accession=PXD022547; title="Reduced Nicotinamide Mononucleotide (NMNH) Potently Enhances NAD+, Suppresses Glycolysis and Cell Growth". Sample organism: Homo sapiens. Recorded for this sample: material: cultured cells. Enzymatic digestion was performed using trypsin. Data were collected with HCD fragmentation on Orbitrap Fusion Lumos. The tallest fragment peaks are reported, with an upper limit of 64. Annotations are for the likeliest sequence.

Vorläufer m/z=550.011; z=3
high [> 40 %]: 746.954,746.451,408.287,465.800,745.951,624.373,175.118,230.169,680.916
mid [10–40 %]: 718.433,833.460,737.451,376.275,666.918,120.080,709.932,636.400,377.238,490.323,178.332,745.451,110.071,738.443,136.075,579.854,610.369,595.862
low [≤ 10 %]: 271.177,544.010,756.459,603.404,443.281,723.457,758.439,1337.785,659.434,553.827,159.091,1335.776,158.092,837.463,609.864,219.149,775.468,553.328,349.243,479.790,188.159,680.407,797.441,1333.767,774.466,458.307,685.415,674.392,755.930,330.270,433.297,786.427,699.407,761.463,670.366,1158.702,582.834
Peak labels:
mz,ion
175.118,y1
458.307,y4
408.287,y5(2+)
465.800,y6(2+)
1158.702,y8
579.854,y8(2+)
636.400,y9(2+)
377.238,b1
490.323,b2
603.404,b3
718.433,b4
833.460,b5
595.862,b6(2+)
624.373,b7(2+)
680.916,b8(2+)
737.451,b9(2+)
158.092,y1-NH3
271.177,y2-NH3
349.243,a1
544.010,p-H2O(3+)
120.080,imm F
230.169,tag ion
Candidate: [TMT6plex]-FIIDDK[TMT6plex]GILR - 0.99
Calculated monoisotopic mass: 1647.0125 Da
Bonds covered: 9 of 9
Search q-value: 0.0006
Precursor neutral mass: 1647.011 Da